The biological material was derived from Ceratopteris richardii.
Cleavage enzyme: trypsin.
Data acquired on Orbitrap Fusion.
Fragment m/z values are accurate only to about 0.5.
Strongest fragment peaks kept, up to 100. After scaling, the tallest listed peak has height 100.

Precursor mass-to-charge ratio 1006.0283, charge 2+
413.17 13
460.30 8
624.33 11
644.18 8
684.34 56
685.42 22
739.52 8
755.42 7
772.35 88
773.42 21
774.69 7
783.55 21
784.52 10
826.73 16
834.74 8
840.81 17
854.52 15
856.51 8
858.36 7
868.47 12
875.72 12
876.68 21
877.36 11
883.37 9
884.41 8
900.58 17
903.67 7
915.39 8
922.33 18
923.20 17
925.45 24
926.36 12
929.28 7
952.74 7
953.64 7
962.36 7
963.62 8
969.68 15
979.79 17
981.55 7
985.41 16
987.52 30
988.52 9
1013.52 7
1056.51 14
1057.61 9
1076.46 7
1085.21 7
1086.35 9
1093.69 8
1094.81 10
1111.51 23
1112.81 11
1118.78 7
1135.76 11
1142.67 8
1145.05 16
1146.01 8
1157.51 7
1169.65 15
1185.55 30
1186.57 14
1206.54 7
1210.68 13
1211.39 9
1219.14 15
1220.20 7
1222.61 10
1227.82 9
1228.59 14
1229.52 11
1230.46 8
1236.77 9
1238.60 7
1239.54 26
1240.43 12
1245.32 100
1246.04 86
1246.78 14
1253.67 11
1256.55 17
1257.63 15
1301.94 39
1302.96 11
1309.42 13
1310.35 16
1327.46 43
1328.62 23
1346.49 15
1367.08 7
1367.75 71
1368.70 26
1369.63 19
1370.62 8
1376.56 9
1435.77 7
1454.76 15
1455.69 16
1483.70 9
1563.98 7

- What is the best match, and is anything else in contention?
  GDAAELSPTLMAAVPAILDR
Estimated confidence: confident

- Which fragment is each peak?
  b7 644.18
y6 684.34
y6 M+1 685.42
y7 783.55
y8 854.52
y9 925.45
y9 M+1 926.36
y10 1056.51
y10 M+1 1057.61
b11 1086.35
b12 1157.51
y11 1169.65
b13 1228.59
b13 M+1 1229.52
y12-NH3 1253.67
b14 1327.46
b14 M+1 1328.62
y13 1367.75
y13 M+1 1368.70
y14 1454.76
y14 M+1 1455.69

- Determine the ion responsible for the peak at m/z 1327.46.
  mz=1327.46; ion=b14; description=the first 14 residues (GDAAELSPTLMAAV), charge 1+

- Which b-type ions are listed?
  b7, b11, b12, b13 and b14.

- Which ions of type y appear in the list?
  y6, y7, y8, y9, y10, y11, y13 and y14.

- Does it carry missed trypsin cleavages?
  Count: 0.